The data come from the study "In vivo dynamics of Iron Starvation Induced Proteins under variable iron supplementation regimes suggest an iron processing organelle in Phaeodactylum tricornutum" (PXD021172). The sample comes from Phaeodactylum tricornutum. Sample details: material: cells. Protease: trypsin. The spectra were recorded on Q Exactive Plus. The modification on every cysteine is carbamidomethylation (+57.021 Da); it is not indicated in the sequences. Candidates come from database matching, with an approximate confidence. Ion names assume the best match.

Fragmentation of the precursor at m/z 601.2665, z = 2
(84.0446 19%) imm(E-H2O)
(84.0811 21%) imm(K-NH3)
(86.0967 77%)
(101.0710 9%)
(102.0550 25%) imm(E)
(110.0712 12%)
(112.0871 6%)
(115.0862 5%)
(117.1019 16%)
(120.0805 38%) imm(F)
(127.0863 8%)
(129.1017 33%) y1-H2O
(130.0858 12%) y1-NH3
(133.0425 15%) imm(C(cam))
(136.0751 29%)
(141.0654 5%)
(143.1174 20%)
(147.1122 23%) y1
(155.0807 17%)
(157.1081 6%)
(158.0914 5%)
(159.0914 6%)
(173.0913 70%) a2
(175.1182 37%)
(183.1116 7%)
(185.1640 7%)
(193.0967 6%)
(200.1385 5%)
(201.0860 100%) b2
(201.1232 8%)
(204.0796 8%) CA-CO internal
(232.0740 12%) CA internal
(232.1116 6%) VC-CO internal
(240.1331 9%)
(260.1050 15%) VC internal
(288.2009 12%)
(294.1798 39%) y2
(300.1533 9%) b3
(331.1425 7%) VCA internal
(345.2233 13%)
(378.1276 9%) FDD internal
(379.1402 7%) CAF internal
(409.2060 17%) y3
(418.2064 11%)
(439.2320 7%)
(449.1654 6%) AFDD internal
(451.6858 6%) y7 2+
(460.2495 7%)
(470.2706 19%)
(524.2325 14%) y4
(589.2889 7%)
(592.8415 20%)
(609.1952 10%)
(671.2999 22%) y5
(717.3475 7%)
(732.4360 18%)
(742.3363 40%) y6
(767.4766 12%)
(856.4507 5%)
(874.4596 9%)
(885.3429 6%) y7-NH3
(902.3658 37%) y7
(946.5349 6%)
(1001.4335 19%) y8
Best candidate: AEVCAFDDFK - almost certain, 99%
Mods: only the fixed ones | Molecular formula: C53H76N12O18S | Theoretical neutral mass: 1200.5121 Da | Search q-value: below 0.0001 | Protein match: Obg-like ATPase homolog (PHATRDRAFT_23371, B7GBB5) | Residues: 372-381 | Observed mass: 1200.518 Da